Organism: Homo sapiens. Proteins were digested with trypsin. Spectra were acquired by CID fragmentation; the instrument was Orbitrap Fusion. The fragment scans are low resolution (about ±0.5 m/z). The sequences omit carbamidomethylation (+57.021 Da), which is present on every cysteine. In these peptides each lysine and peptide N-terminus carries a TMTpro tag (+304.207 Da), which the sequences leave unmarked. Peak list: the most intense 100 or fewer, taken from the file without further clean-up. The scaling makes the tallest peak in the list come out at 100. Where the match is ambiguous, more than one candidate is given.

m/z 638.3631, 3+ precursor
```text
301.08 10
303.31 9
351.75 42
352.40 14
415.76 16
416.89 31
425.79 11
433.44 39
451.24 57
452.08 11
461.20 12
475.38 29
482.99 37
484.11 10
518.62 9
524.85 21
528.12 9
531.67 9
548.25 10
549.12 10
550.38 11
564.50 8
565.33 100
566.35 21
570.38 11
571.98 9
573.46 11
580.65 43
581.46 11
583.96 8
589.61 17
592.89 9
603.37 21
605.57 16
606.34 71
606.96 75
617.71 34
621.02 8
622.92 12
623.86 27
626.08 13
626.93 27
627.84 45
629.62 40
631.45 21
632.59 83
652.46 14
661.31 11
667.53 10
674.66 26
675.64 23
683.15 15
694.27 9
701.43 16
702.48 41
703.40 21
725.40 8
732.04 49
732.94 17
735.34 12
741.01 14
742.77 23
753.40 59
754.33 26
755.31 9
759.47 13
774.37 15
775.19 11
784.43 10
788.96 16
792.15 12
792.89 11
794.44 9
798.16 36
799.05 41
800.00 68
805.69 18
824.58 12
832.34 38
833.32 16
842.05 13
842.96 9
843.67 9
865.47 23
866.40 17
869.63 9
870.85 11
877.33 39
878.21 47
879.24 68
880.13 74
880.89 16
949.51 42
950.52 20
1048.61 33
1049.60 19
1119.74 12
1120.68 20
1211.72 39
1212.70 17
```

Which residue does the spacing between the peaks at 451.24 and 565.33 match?
A gap of 114.09 fits asparagine (N), residue mass 114.04.

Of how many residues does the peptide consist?
The peptide is 11 residues long.

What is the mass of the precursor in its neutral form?
1912.067 Da; that is (m/z − 1.00728) times 3.

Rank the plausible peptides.
EAFTPVVYHNK
Assignment confidence: 99%

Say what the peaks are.
451.24: y1 +K, 565.33: y2 +N, 702.48: y3 +H, 351.75: y3(2+), 865.47: y4 +Y, 482.99: y5(2+) +V, 580.65: y7(2+) +PV, 631.45: y8(2+) +T, 753.40: b4, 425.79: b5(2+) +P, 949.51: b6 +V, 475.38: b6(2+), 1048.61: b7 +V, 524.85: b7(2+), 1211.72: b8 +Y, 606.34: b8(2+), 732.04: b10(2+) +HN, 735.34: b4-H2O, 416.89: b5-H2O(2+), 725.40: a4, 433.44: y4(2+) or y1-H2O, 632.59: prec-H2O(3+), 452.08: y1 M+1, 566.35: y2 M+1, 703.40: y3 M+1, 754.33: b4 M+1, 866.40: y4 M+1, 950.52: b6 M+1, 1049.60: b7 M+1, 1212.70: b8 M+1

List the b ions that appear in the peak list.
b4, b5, b6, b7, b8 and b10.

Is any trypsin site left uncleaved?
No missed cleavages.